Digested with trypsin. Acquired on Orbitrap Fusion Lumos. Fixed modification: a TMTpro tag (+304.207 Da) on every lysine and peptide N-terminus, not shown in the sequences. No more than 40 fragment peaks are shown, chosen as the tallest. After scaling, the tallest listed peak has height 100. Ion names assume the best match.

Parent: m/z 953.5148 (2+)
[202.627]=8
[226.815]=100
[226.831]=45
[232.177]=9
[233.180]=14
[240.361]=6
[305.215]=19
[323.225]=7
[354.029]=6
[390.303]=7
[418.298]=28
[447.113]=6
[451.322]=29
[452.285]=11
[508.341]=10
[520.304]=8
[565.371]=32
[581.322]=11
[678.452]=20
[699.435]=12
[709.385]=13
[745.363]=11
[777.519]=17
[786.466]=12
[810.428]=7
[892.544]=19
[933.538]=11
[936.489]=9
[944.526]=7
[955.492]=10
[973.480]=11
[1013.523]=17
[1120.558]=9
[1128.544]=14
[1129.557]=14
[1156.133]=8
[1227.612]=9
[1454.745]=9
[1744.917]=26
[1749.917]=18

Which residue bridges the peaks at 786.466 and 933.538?
The match is phenylalanine (F): gap 147.072, residue mass 147.068.

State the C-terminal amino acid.
It is lysine (K).

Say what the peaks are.
mz,ion
451.32,y1
699.44,y3
786.47,y4
933.54,y5
1454.75,y9
452.29,b1
581.32,b2
709.39,b3
810.43,b4
973.48,b5
1120.56,b6
955.49,b5-H2O
944.53,precursor-H2O++
305.22,tag ion

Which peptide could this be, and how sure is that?
* FEQTYFSTFK [99%]

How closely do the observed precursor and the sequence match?
The calculated value is m/z 953.5157, and the resulting error is -1.0 ppm.

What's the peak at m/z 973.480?
The ion b5 accounts for m/z 973.480: the first 5 residues (FEQTY), charge 1+.

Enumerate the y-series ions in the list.
y1, y3, y4, y5 and y9.